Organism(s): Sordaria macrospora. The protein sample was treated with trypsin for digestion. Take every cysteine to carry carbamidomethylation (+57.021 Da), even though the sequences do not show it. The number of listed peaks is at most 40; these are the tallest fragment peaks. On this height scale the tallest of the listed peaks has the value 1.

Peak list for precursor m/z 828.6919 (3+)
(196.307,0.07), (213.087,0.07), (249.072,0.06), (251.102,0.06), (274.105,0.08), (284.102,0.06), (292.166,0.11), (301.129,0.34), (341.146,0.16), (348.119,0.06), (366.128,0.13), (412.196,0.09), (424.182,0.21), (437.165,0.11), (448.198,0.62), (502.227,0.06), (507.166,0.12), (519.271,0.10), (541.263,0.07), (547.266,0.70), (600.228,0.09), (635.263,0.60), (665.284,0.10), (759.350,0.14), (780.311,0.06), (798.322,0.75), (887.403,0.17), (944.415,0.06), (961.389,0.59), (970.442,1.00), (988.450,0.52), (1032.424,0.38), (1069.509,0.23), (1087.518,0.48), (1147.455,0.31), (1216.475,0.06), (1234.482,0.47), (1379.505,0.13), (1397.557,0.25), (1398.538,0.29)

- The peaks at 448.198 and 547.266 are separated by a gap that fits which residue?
  The two peaks differ by 99.068; this matches valine (V), residue mass 99.068.

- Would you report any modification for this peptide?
  No.

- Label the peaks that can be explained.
  y_2 +DD: 249.072
y_6: 507.166
y_7 +K: 635.263
y_8 +Y: 798.322
y_9 +Y: 961.389
y_10 +A: 1032.424
y_11 +D: 1147.455
y_12 +S: 1234.482
y_13 +Y: 1397.557
b_2 +YH: 301.129
b_3 +F: 448.198
b_4 +V: 547.266
b_6 +PD: 759.350
b_7 +Q: 887.403
b_8 +T: 988.450
b_9 +V: 1087.518
y_8-H2O: 780.311
y_12-H2O: 1216.475
b_8-H2O: 970.442
b_9-H2O: 1069.509
a_4: 519.271
internal PD: 213.087
internal YS: 251.102
internal SDA: 274.105
internal YK: 292.166
internal PDQ: 341.146
internal YSD-H2O: 348.119
internal YSD: 366.128
internal YSDA: 437.165
internal PDQTV: 541.263

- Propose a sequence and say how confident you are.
  YHFVPDQTVYSDAYYKGGSGDD, 99%

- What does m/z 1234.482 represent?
  That peak, m/z 1234.482, is y_12: the last 12 residues (SDAYYKGGSGDD), charge 1+.

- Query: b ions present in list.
  b2, b3, b4, b6, b7, b8 and b9.